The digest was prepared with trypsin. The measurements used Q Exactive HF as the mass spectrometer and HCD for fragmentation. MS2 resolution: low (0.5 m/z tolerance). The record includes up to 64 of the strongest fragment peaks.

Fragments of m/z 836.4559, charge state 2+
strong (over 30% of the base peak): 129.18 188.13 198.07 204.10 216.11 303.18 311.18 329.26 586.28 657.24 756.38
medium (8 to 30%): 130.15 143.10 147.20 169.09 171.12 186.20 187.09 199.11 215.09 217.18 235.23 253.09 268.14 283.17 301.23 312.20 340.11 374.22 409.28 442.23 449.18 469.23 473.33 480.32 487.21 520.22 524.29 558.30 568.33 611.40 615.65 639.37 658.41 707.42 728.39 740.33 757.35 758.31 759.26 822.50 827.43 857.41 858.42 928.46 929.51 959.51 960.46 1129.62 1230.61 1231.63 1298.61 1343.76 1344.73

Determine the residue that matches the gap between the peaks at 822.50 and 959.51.
The gap equals 137.01 and corresponds to histidine (H), which has a residue mass of 137.06.

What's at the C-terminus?
Lysine, written K.

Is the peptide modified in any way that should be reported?
None.

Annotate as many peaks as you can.
147.20 (y1), 204.10 (y2), 303.18 (y3), 374.22 (y4), 473.33 (y5), 707.42 (y7), 822.50 (y8), 959.51 (y9), 480.32 (y9²⁺), 1129.62 (y11), 1230.61 (y12), 1343.76 (y13), 216.11 (b2), 329.26 (b3), 442.23 (b4), 1298.61 (b12), 129.18 (y1-H2O), 186.20 (y2-H2O), 187.09 (y2-NH3), 198.07 (b2-H2O), 311.18 (b3-H2O), 188.13 (a2), 301.23 (a3), 586.28 (a6), 827.43 (precursor-H2O²⁺), 960.46 (y9 M+1), 1231.63 (y12 M+1), 1344.73 (y13 M+1)

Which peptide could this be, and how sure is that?
NTLITAVHDSFVAVGK
Confidence: 0.98

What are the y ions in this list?
y1, y2, y3, y4, y5, y7, y8, y9, y11, y12 and y13.

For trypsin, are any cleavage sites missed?
Count: 0.